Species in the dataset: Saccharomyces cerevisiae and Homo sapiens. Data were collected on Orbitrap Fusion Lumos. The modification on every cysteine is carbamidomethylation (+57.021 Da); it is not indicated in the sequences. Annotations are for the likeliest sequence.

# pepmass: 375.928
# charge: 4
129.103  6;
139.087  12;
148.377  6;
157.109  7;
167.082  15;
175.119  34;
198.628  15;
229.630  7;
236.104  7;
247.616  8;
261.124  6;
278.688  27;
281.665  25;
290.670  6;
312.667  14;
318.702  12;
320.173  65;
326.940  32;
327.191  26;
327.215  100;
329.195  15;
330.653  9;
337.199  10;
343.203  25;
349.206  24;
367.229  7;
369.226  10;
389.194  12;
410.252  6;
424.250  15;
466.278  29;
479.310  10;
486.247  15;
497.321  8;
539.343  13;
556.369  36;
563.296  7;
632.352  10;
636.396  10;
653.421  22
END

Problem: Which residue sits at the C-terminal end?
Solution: R (arginine).

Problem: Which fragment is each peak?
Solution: y1-H2O 157.109 | y1 175.119 | y4²⁺ 278.688 | y5-NH3²⁺ 318.702 | b2 320.173 | y5²⁺ 327.215 | y6-NH3²⁺ 367.229 | b3-H3PO4 389.194 | y7-H3PO4²⁺ 410.252 | int(PPKR) 479.310 | b4-H3PO4 486.247 | y4-NH3 539.343 | y4 556.369 | y5-NH3 636.396 | y5 653.421

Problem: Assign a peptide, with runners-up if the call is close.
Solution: RYS(ph)PS(ph)PPPKRR - confident

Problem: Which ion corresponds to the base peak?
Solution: m/z 327.215 is identified as y5²⁺, representing the last 5 residues (PPKRR), charge 2+.

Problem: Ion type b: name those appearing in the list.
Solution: b2.